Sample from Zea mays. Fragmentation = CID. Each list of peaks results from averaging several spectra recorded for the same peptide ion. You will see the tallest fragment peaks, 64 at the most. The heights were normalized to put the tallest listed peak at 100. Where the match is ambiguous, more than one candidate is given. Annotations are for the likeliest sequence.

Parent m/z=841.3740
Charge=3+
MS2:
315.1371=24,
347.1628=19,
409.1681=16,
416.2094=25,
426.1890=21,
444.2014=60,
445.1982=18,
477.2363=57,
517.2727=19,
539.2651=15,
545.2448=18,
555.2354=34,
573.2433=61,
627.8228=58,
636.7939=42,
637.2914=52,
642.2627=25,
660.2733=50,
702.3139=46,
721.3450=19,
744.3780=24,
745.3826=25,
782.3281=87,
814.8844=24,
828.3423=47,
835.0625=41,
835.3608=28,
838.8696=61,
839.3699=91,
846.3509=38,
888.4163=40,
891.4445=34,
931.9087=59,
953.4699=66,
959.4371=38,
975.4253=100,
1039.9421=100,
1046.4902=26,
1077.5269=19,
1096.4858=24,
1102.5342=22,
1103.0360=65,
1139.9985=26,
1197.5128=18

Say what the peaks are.
347.1628 y3+, 416.2094 a5+, 426.1890 b5-H2O+, 444.2014 b5+, 445.1982 b5+ 13C, 477.2363 y9++, 545.2448 a6+, 555.2354 b6-H2O+, 573.2433 b6+, 636.7939 y12++, 637.2914 y12++ 13C, 642.2627 b7-H2O+, 660.2733 b7+, 702.3139 y13++, 782.3281 y14++, 828.3423 b8-H2O+, 835.3608 precursor-H2O+++, 838.8696 y15++, 839.3699 y15++ 13C, 846.3509 b8+, 931.9087 y16++, 953.4699 y9+, 959.4371 b9+, 975.4253 y17++, 1039.9421 y18++, 1096.4858 y19++, 1139.9985 y20++, 1197.5128 y21++

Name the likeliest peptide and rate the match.
#1 GADSLESWLC(cam)MN(deam)GFPATSIHGDR | confident, 99%

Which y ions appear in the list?
y3, y9, y12, y13, y14, y15, y16, y17, y18, y19, y20 and y21.

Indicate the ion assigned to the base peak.
Identity of m/z 975.4253: y17++ - the last 17 residues (SWLCMNGFPATSIHGDR), charge 2+.

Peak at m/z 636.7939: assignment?
m/z 636.7939: y12++, the last 12 residues (NGFPATSIHGDR), charge 2+.